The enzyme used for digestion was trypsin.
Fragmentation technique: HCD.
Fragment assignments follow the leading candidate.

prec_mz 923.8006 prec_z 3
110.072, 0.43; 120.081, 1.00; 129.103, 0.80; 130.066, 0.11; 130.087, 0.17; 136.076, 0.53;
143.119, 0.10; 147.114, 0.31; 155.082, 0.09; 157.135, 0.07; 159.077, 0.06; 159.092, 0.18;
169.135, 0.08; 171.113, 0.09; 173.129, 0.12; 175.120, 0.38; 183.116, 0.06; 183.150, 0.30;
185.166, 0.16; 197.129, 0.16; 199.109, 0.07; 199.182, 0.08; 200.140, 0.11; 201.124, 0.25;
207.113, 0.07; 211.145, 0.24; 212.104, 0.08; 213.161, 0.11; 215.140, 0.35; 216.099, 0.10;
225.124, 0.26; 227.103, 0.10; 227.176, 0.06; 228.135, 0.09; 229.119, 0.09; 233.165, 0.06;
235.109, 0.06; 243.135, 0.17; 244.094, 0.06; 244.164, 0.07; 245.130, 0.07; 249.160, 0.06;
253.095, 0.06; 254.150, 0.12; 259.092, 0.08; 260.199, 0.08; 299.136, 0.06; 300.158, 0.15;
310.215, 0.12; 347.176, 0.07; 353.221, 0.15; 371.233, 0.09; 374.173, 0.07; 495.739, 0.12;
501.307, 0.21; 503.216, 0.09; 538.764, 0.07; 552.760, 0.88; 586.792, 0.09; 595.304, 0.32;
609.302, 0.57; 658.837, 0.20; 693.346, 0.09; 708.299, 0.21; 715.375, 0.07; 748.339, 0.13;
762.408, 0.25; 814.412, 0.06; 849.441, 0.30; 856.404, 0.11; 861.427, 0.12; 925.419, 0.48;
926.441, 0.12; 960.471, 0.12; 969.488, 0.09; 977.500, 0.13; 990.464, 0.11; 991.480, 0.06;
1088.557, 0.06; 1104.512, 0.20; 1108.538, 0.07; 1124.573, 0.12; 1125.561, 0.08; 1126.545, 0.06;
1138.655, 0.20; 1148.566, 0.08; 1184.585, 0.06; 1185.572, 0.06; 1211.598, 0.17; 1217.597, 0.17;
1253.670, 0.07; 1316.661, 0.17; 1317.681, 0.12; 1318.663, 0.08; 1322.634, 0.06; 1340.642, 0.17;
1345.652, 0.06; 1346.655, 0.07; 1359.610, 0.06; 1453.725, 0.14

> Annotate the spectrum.
y1 +K at 147.114; y2 +I at 260.199; y6 at 762.408; y7 +S at 849.441; y8 +Q at 977.500; y9 +F at 1124.573; y10 +S at 1211.598; y11 +E at 1340.642; y12 +I at 1453.725; b2 +DL at 229.119; b7 at 748.339; b8 +I at 861.427; b9 +E at 990.464; b9^2 at 495.739; b10 +N at 1104.512; b10^2 at 552.760; b11 +I at 1217.597; b11^2 at 609.302; b12 +V at 1316.661; b12^2 at 658.837; b13^2 +I at 715.375; b20^2 at 1126.545; y1-H2O at 129.103; y1-NH3 at 130.087; y3-H2O at 371.233; y8-NH3 at 960.471; y11-H2O at 1322.634; y23-H2O^2 at 1318.663; b15-H2O^2 at 814.412; a2 at 201.124; int IV-CO at 185.166; int NI-CO at 200.140; int SF-CO at 207.113; int IV at 213.161; int IE-CO at 215.140; int QS at 216.099; int IE-H2O at 225.124; int NI at 228.135; int SF at 235.109; int IE at 243.135; int EN at 244.094; int PF at 245.130; int EE at 259.092; int PFE at 374.173; int PFEE at 503.216; H immonium at 110.072; F immonium at 120.081

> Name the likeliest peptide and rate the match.
DLSSHAHIENIVIESFQSPFEEIK, probability 90%

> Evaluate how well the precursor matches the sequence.
With a calculated m/z of 923.7959, the error comes to +5.1 ppm.

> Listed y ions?
y1, y2, y6, y7, y8, y9, y10, y11 and y12.